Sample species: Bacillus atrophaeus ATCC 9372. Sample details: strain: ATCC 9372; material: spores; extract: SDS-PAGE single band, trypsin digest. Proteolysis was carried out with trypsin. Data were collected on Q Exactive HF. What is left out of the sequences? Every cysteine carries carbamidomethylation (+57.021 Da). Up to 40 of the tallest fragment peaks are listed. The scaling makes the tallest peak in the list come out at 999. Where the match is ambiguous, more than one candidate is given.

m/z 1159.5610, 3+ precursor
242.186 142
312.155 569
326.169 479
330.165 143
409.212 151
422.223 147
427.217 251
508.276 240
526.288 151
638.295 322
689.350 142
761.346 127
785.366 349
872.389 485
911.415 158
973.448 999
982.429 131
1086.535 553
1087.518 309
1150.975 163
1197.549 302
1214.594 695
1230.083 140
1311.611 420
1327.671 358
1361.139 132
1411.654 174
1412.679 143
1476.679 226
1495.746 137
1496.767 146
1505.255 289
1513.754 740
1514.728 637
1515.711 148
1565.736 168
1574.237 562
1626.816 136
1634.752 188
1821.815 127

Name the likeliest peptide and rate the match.
1. DTIPVETVYSEMKENNIGEIQITSFSESTSK (prob. 99%)

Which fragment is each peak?
973.448: y9, 1513.754: y14, 1214.594: y11, 312.155: b3-H2O, 1574.237: y28++, 1086.535: y10, 872.389: y8, 326.169: int. PVE, 1311.611: y23++, 1327.671: y12, 785.366: y7, 638.295: y6, 1087.518: b10-H2O, 1197.549: y11-NH3, 427.217: b4, 508.276: b5-H2O, 1476.679: b13-NH3, 1411.654: y25++, 1565.736: y28-NH3++, 409.212: b4-H2O, 526.288: b5, 422.223: y4, 330.165: b3, 689.350: int. PVETVY, 1230.083: y22++, 1495.746: y14-H2O, 1626.816: y15, 1361.139: y24++